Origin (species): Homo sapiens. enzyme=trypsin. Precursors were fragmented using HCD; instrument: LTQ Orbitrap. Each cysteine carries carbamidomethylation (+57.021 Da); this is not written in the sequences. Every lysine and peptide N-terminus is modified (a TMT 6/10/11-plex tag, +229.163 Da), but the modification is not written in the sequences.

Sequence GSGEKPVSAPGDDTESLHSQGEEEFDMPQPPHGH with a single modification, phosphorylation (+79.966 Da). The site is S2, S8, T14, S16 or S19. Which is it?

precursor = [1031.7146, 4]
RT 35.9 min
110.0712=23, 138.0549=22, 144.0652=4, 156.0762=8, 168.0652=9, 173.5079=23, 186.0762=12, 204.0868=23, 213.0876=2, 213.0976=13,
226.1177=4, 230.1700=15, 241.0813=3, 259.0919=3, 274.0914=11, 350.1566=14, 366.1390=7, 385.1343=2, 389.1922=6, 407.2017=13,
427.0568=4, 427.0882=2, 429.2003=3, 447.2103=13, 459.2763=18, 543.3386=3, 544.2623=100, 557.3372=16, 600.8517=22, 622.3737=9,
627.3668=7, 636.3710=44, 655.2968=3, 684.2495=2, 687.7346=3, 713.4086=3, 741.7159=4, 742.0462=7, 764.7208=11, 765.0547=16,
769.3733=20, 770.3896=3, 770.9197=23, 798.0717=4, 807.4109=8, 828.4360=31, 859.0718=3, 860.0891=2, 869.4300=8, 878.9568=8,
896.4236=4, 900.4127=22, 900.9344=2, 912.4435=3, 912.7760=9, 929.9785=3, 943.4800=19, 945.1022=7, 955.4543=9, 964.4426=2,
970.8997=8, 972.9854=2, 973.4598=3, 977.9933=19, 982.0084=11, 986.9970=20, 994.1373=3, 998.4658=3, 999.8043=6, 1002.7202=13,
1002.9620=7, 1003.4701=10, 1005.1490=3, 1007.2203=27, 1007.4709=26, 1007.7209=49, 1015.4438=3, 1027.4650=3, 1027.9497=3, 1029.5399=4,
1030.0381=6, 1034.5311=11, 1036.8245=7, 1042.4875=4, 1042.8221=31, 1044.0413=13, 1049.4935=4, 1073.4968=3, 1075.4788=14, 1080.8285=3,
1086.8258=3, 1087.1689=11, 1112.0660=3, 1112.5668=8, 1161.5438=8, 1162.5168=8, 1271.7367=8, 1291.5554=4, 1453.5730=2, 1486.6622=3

A fit to b18 3+ at 741.7159, b16 2+ at 986.9970 and b18 2+ at 1112.0660 is obtained with S19 and not with S16. S19, not T14, is consistent with b14 2+ at 878.9568, b15 2+ at 943.4800 and b16 2+ at 986.9970. Checked against b9 2+ at 636.3710, b12 2+ at 770.9197 and b13 2+ at 828.4360: S19 fits, no fit for S8. The site of modification is S19; the peptide is GSGEKPVSAPGDDTESLHS(ph)QGEEEFDMPQPPHGH.

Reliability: strong
Could also be: GSGEKPVSAPGDDTES(ph)LHSQGEEEFDMPQPPHGH (very weak)
Fragment ions (first sequence): [(544.2623, "y5"), (1007.7209, "p-H3PO4 4+ M+2"), (636.3710, "b9 2+"), (828.4360, "b13 2+"), (1007.2203, "p-H3PO4 4+"), (1007.4709, "p-H3PO4 4+ M+1"), (110.0712, "H immonium"), (770.9197, "b12 2+"), (900.4127, "y8"), (600.8517, "b8 2+"), (769.3733, "y7"), (986.9970, "b16 2+"), (977.9933, "b16-H2O 2+"), (943.4800, "b15 2+"), (459.2763, "b5 2+"), (557.3372, "b7 2+"), (230.1700, "intact tag"), (1075.4788, "b26 3+"), (350.1566, "y3"), (213.0976, "y2"), (447.2103, "y4"), (1034.5311, "b17-H2O 2+"), (878.9568, "b14 2+"), (970.8997, "y17-H3PO4 2+"), (156.0762, "y1"), (1162.5168, "y10"), (1271.7367, "b9"), (1112.5668, "b18 2+ M+1"), (742.0462, "b18 3+ M+1"), (945.1022, "b23 3+"), (627.3668, "b9-H2O 2+"), (389.1922, "internal-PPHG"), (741.7159, "b18 3+"), (1291.5554, "y11"), (226.1177, "internal-PQ"), (259.0919, "internal-EE"), (1112.0660, "b18 2+"), (241.0813, "internal-EE-H2O"), (1015.4438, "y9"), (859.0718, "b21 3+"), (713.4086, "b11 2+"), (1027.4650, "p-NH3 4+"), (429.2003, "y4-H2O"), (655.2968, "y6-NH3"), (1453.5730, "y26-H2O 2+"), (385.1343, "internal-PGDD")]